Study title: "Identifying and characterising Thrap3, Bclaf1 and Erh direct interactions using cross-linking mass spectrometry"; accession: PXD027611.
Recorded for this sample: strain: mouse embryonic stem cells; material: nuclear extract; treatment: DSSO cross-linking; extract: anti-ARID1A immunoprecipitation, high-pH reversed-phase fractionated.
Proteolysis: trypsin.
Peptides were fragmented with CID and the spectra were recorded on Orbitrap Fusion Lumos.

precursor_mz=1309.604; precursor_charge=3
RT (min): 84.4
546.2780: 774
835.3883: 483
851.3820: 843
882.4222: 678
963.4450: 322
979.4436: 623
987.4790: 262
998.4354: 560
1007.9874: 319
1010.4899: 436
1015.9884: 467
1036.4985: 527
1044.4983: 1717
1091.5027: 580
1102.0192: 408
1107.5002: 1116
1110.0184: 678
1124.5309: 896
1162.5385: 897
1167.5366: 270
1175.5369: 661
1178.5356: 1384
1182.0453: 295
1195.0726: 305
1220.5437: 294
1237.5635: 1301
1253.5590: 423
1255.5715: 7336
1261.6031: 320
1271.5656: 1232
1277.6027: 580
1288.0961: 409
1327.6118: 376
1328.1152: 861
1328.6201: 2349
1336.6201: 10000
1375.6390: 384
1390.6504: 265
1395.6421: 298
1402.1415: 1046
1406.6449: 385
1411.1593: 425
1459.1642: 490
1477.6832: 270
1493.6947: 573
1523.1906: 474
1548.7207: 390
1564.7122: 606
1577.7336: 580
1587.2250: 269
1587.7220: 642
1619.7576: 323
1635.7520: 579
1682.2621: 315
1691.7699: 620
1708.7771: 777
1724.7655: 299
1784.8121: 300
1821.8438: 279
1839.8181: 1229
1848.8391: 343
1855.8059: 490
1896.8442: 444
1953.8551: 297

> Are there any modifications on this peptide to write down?
Yes (oxidation on M34).

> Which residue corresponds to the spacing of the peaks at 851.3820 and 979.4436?
Delta = 128.0616; match: glutamine (Q) (residue mass 128.0586).

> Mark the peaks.
| m/z | ion |
|---|---|
| 546.2780 | y4 |
| 851.3820 | y7 |
| 979.4436 | y8 |
| 1107.5002 | y9 |
| 1178.5356 | y10 |
| 1277.6027 | y11 |
| 1406.6449 | y12 |
| 1477.6832 | y13 |
| 1564.7122 | y14 |
| 1635.7520 | y15 |
| 987.4790 | y18++ |
| 1015.9884 | y19++ |
| 1044.4983 | y20++ |
| 1110.0184 | y21++ |
| 1175.5369 | y22++ |
| 1288.0961 | y24++ |
| 1336.6201 | y25++ |
| 1402.1415 | y26++ |
| 1459.1642 | y27++ |
| 1523.1906 | y28++ |
| 1587.2250 | y29++ |
| 882.4222 | b10 |
| 1010.4899 | b11 |
| 1124.5309 | b12 |
| 1255.5715 | b13 |
| 1577.7336 | b16 |
| 1708.7771 | b17 |
| 1839.8181 | b18 |
| 1896.8442 | b19 |
| 1953.8551 | b20 |
| 1327.6118 | y25-H2O++ |
| 1328.1152 | y25-NH3++ |
| 1237.5635 | b13-H2O |
| 1328.6201 | y25-NH3++ M+1 |
| 1587.7220 | y29++ M+1 |

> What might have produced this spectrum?
VSAPPGSSAQQNMPPQMMGGPIQASAEVAQQGTM[Oxidation]WQGR
ID confidence: confident

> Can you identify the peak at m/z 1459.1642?
The peak at m/z 1459.1642 is the ion y27++, which here means the last 27 residues (NMPPQMMGGPIQASAEVAQQGTMWQGR), charge 2+.

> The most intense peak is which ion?
m/z 1336.6201 is y25++: the last 25 residues (PPQMMGGPIQASAEVAQQGTMWQGR), charge 2+.